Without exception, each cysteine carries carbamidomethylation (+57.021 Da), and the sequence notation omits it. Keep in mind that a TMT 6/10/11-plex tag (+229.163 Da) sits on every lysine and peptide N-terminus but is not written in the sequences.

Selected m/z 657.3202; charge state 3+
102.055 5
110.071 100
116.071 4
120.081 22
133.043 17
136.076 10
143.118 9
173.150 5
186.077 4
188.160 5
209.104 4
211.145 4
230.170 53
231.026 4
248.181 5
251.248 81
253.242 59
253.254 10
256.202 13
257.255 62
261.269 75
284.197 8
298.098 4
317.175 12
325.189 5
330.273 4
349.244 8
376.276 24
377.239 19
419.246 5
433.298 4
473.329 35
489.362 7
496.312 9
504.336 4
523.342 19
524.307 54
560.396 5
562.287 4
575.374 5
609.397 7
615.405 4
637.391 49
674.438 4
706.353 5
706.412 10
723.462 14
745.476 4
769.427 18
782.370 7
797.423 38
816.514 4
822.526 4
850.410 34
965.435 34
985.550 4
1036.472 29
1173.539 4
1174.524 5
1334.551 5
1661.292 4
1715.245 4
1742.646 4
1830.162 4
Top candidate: FFICHADGSGTELMR
Confidence: near certain
Competing matches: none
PTMs: only the fixed ones | Precursor mass error: -0.1 ppm | Backbone bonds with an ion: 9 of 14 | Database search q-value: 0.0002 | Source protein: Sperm-associated antigen 17 (MGAL_10B059837, A0A8B6EU46) | Order not fixed by the main ion series: G8-S9, G10-E12, L13-R15
Ion assignments: 102.055 -> imm(E), 110.071 -> imm(H), 120.081 -> imm(F), 133.043 -> imm(C(cam)), 230.170 -> tag ion, 349.244 -> a1, 377.239 -> b1, 419.246 -> y3, 496.312 -> a2, 524.307 -> b2, 609.397 -> a3, 637.391 -> b3, 706.353 -> y6, 769.427 -> a4, 797.423 -> b4, 850.410 -> y8, 965.435 -> y9, 1036.472 -> y10, 1173.539 -> y11

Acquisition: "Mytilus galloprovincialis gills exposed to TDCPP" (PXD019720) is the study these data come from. organism=Mytilus galloprovincialis. Experimental condition: run type: fraction series; material: gills; mixed conditions: control, solvent control (acetone) and TDCPP 10 µg/L at 7 and 28 days; extract: high pH reversed-phase peptide fraction; fraction: fraction 6. The peptides result from digestion with trypsin. Spectra from LTQ Orbitrap Elite.